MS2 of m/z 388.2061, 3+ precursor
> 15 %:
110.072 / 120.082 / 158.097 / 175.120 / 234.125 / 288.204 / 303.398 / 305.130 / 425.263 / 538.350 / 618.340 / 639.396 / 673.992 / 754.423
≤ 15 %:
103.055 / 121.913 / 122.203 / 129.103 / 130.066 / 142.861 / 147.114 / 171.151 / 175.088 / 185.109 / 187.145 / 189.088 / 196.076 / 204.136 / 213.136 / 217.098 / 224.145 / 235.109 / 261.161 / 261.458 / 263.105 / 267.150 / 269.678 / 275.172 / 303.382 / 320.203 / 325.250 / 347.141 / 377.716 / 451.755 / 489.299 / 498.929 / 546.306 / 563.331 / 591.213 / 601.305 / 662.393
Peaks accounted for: {"imm H": 110.072, "imm F": 120.082, "y1": 175.120, "y3++": 213.136, "a2": 234.125, "internal-FD-CO": 235.109, "y4-NH3++": 261.161, "internal-FD": 263.105, "y4++": 269.678, "y2": 288.204, "y5++": 320.203, "y6++": 377.716, "y3": 425.263, "y4": 538.350, "y5": 639.396, "y6": 754.423}
What it could be:
#1 NFFDTLHIR, probability 0.99
Modified residues: none
Formula: C54H79N15O14
Theoretical neutral mass: 1161.5931 Da
Precursor error: +2.9 ppm
Matched intensity: 48%
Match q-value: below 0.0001
From protein: Glycine cleavage system P protein (Gldc, Q9VH09)
Location: 407-415
Residues whose order the peaks leave open: N1-F3

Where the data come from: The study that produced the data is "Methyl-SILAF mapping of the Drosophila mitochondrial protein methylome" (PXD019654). Source organism: Drosophila melanogaster. The protease used was trypsin. Spectra were acquired by HCD fragmentation.